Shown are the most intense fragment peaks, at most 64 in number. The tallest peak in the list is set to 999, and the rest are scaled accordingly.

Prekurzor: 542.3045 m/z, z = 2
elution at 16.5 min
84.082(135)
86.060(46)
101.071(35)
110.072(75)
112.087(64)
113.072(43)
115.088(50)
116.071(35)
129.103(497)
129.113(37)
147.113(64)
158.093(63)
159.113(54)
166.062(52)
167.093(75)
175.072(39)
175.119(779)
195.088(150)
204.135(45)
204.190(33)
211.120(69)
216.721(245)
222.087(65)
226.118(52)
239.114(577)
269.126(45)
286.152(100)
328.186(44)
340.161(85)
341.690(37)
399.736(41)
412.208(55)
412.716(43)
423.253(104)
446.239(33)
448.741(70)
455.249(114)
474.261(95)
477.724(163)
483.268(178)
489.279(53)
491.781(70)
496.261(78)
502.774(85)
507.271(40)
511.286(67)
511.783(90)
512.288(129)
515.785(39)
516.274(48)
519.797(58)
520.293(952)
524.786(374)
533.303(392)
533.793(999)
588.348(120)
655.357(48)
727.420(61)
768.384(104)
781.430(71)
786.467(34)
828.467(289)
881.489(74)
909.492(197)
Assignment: THTRVSVQR [very strong, 99%]
Precursor error: -0.0 ppm
Cleavages seen: 7 of 8
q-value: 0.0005
Protein: Small ribosomal subunit protein uS5 (Rps2, P25444)
Species: Mus musculus
Precursor neutral mass: 1082.594 Da
Order not fixed by the main ion series: S6-V7
Assigned peaks:
mz,ion
101.07,immonium Q
110.07,immonium H
112.09,immonium R-NH3
129.11,immonium R
158.09,y1-NH3
175.12,y1
211.12,a2
239.11,b2
286.15,y2-NH3
340.16,b3
423.25,y7++
446.24,b8-H2O++
455.25,b8++
483.27,y8-NH3++
489.28,y4
491.78,y8++
496.26,b4
533.30,precursor-H2O++
533.79,precursor-NH3++
588.35,y5
727.42,y6-NH3
781.43,b7
828.47,y7-NH3
909.49,b8

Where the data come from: The origin of the sample is Mus musculus. Recorded for this sample: strain: NRAS-mutated mouse melanoma cells; material: cultured melanoma cells; medium: HAM F-12 with 10% fetal bovine serum; extract: anti-ARAF immunoprecipitation, on-bead tryptic digest. The peptides come from proteins digested with trypsin. How were the spectra acquired? On Q Exactive HF-X, using HCD.